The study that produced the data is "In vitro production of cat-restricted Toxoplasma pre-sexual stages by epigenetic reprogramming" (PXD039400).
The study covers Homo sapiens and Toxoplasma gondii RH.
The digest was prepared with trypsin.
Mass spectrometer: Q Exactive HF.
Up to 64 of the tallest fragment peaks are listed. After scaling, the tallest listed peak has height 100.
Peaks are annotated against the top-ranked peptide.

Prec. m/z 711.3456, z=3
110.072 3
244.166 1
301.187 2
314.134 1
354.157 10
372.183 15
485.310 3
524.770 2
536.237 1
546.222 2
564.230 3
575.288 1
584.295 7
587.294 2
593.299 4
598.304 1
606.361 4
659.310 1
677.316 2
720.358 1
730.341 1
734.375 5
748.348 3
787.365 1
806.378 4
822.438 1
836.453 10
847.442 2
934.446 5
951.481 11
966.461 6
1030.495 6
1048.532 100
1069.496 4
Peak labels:
606.361,y(5)
822.438,y(7)
1069.496,y(9)
587.294,b(5)
734.375,b(6)
847.442,b(7)
Candidate: KAQVC[Carbamidomethyl]FLSESC[Carbamidomethyl]SEPAYKK
How sure: 90%
Alternative assignments: -
PTMs: carbamidomethylation on C5 and carbamidomethylation on C11
Explained intensity: 8%
Bonds covered: 6 of 17
Protein: 40S ribosomal protein S12 (BN1205_044050, B9Q056)
Position in protein: 56-73